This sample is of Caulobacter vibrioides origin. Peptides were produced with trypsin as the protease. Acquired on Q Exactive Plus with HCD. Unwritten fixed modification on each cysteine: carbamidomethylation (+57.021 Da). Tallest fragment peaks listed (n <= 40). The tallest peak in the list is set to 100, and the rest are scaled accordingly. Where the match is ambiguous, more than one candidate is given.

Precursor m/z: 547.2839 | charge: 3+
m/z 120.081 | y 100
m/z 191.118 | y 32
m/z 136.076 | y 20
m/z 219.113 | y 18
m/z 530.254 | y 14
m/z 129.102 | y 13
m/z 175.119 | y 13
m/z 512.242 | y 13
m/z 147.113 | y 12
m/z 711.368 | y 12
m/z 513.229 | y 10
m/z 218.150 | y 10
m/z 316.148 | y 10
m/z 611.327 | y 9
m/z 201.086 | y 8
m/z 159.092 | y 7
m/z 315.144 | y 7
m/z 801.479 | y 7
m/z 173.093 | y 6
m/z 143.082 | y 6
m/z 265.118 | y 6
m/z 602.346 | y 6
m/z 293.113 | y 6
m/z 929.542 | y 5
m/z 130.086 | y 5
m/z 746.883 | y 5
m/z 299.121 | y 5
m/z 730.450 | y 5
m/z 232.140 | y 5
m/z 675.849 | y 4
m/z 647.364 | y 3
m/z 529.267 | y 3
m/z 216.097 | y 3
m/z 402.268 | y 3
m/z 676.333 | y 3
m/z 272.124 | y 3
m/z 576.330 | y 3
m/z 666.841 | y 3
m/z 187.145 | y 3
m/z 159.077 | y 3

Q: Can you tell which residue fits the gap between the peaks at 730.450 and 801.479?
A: Taking the difference yields 71.029, in agreement with alanine (A), residue mass 71.037.

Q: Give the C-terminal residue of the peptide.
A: K (lysine).

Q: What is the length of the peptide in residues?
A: Residue count: 15.

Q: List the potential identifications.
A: {"FAAEYEQAKAELAAK": 0.99}

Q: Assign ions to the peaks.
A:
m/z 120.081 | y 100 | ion imm. F
m/z 191.118 | y 32 | ion a2
m/z 136.076 | y 20 | ion imm. Y
m/z 219.113 | y 18 | ion b2
m/z 530.254 | y 14 | ion ?
m/z 129.102 | y 13 | ion y1-H2O
m/z 175.119 | y 13 | ion ?
m/z 512.242 | y 13 | ion ?
m/z 147.113 | y 12 | ion y1
m/z 711.368 | y 12 | ion y13++
m/z 513.229 | y 10 | ion ?
m/z 218.150 | y 10 | ion y2
m/z 316.148 | y 10 | ion ?
m/z 611.327 | y 9 | ion y11++
m/z 201.086 | y 8 | ion int AE
m/z 159.092 | y 7 | ion ?
m/z 315.144 | y 7 | ion ?
m/z 801.479 | y 7 | ion y8
m/z 173.093 | y 6 | ion int AE-CO
m/z 143.082 | y 6 | ion int AA
m/z 265.118 | y 6 | ion int EY-CO
m/z 602.346 | y 6 | ion y6
m/z 293.113 | y 6 | ion int EY
m/z 929.542 | y 5 | ion y9
m/z 130.086 | y 5 | ion y1-NH3
m/z 746.883 | y 5 | ion y14++
m/z 299.121 | y 5 | ion ?
m/z 730.450 | y 5 | ion y7
m/z 232.140 | y 5 | ion ?
m/z 675.849 | y 4 | ion y12++
m/z 647.364 | y 3 | ion ?
m/z 529.267 | y 3 | ion ?
m/z 216.097 | y 3 | ion ?
m/z 402.268 | y 3 | ion y4
m/z 676.333 | y 3 | ion b12++
m/z 272.124 | y 3 | ion int AAE
m/z 576.330 | y 3 | ion ?
m/z 666.841 | y 3 | ion y12-H2O++
m/z 187.145 | y 3 | ion ?
m/z 159.077 | y 3 | ion ?

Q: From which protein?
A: Nitropropane dioxygenase/trans-enoyl-CoA reductase family protein (CCNA_02457, A0A0H3CC55), residues 307 to 321.